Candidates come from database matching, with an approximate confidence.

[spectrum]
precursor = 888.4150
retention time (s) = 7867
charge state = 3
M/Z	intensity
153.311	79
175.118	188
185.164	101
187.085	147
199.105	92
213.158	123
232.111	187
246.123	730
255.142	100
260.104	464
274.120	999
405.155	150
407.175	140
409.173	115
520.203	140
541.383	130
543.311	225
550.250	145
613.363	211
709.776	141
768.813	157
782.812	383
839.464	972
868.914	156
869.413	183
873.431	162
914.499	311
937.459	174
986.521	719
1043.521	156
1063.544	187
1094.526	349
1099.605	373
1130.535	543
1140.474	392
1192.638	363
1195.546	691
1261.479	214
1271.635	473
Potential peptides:
1. SWMAAQDQPHENFIFPEEVLPR, carrying a sodium ion in place of a proton (+21.982 Da) at an undetermined site - 0.40
Observed mass: 2662.223 Da
Annotation: 175.12 (y1); 613.36 (y5); 839.46 (y7); 986.52 (y8); 1099.61 (y9); 873.43 (y14(2+)); 937.46 (y15(2+)); 1094.53 (y18(2+)); 1195.55 (y20(2+)); 274.12 (b2); 405.16 (b3); 782.81 (b13(2+)); 255.14 (y2-NH3); 246.12 (a2); 185.16 (internal VL-CO); 213.16 (internal VL)

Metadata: Digestion: trypsin. Tandem mass spectra were obtained on Q Exactive.